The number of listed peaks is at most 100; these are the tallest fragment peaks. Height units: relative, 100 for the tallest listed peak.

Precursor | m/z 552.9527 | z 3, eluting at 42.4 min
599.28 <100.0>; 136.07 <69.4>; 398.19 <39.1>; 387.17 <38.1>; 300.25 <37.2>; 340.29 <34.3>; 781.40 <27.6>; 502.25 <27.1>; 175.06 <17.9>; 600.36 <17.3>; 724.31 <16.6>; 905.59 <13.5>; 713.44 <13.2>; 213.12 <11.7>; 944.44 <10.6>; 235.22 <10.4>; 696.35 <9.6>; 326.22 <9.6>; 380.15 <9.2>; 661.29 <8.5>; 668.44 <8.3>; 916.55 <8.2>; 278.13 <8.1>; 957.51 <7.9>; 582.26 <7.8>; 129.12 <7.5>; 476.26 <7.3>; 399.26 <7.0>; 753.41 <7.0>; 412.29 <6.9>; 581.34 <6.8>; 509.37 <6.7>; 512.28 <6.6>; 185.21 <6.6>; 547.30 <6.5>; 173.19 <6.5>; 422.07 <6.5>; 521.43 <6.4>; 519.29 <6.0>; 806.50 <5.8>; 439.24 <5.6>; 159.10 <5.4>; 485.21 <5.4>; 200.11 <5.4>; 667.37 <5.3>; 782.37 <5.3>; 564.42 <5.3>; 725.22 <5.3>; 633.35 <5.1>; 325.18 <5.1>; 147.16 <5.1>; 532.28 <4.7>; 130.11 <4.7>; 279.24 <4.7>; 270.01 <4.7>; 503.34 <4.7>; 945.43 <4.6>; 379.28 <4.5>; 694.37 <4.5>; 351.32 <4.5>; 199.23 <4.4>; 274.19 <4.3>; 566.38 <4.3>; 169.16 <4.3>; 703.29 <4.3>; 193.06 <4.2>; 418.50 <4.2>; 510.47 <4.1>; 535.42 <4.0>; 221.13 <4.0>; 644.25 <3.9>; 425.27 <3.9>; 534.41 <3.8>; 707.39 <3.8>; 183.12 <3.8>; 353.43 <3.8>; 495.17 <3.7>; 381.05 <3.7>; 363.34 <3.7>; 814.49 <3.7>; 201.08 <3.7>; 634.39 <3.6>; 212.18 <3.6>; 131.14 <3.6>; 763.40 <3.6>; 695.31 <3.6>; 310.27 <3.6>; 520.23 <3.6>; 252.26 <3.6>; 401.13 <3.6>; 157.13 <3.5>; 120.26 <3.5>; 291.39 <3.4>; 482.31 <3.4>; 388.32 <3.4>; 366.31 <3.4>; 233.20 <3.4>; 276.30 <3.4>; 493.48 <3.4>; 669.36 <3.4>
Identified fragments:
175.06,y1 +R
274.19,y2 +V
387.17,y3 +L
502.25,y4 +D
599.28,y5 +P
300.25,y5(2+)
713.44,y6 +N
398.19,b3 +FIH
495.17,b4 +P
667.37,b6 +AT
724.31,b7 +G
781.40,b8 +G
944.44,b9 +Y
581.34,y5-H2O
696.35,y6-NH3
380.15,b3-H2O
136.07,Imm-Y
388.32,y3 iso1
399.26,b3 iso1
503.34,y4 iso1
600.36,y5 iso1
725.22,b7 iso1
782.37,b8 iso1
945.43,b9 iso1
Top hit: FIHPATGGYNPDLVR (0.99)
Elemental formula: C76H113N21O21
Calculated mass: 1655.8420 Da
Mass error: -3.4 ppm
Share of listed intensity explained: 53%
Backbone bonds with an ion: 11 of 14
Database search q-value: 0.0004
Protein match: Filamin-B (FLNB, O75369)
Residues: 635-649
Precursor neutral mass: 1655.836 Da
Order taken from the database: F1-H3, A5-T6

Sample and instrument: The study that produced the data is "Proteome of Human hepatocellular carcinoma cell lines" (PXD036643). The sample was taken from Homo sapiens. Proteins were subjected to digestion with trypsin. The fragmentation method was HCD, and the measurements were made on Q Exactive HF. The fragment scans are low resolution (about ±0.5 m/z).